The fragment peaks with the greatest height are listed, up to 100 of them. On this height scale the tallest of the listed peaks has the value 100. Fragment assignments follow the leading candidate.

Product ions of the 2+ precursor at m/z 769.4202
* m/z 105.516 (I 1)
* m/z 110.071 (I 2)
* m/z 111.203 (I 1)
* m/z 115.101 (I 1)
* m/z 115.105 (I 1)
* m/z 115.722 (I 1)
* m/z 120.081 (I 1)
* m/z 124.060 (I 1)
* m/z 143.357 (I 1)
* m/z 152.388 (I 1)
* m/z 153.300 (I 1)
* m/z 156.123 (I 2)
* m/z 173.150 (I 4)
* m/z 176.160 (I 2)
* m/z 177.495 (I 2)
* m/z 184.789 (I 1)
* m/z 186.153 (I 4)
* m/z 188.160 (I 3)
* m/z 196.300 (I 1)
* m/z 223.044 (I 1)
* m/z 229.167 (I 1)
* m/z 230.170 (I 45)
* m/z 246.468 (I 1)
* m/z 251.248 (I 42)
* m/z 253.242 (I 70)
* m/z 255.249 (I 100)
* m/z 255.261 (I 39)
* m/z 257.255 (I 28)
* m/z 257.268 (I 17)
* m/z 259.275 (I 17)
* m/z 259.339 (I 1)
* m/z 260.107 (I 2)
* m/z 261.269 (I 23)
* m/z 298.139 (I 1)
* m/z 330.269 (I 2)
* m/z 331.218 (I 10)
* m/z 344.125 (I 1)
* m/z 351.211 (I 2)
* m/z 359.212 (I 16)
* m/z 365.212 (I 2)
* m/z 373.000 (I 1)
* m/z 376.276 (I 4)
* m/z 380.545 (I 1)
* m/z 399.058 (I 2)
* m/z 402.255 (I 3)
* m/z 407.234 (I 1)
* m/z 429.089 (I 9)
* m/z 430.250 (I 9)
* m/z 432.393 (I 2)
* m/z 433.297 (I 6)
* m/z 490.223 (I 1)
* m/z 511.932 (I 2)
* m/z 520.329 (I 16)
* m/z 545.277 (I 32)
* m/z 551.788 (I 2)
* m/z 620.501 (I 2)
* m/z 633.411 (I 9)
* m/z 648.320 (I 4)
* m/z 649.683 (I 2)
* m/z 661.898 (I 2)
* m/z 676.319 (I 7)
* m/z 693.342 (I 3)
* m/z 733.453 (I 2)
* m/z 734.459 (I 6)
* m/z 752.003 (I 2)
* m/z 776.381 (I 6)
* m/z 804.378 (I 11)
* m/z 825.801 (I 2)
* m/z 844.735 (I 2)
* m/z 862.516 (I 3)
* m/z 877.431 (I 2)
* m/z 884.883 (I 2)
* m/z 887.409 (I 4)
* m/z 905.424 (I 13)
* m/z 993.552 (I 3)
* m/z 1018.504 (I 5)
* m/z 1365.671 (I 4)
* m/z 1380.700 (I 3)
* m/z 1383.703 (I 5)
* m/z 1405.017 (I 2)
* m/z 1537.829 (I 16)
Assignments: 376.276 (y1); 433.297 (y2); 520.329 (y3); 633.411 (y4); 734.459 (y5); 862.516 (y6); 993.552 (y7); 359.212 (b1); 430.250 (b2); 545.277 (b3); 676.319 (b4); 804.378 (b5); 905.424 (b6); 1018.504 (b7); 887.409 (b6-H2O); 331.218 (a1); 402.255 (a2); 648.320 (a4); 776.381 (a5); 877.431 (a6); 1537.829 (parent); 230.170 (intact tag)
Call: [TMT6plex]-EADMQTISGK[TMT6plex]
Reliability: 0.99
Cleavages seen: 9 of 9
Protein match: Fatty acid-binding protein, liver-type (A0A3Q2FKM0)
Protein positions: 69-78
Precursor neutral mass: 1536.826 Da

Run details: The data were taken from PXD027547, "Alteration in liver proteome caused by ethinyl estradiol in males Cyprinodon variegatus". In terms of species, the sample is from Cyprinodon variegatus. Sample details: run type: fraction series; material: liver; sex: male; TMT mix: 5 ethinyl estradiol 100 ng/L pools and 5 solvent control (DMSO) pools; time: 7 days exposure. Proteins were proteolysed with trypsin. Data acquired on LTQ Orbitrap Elite.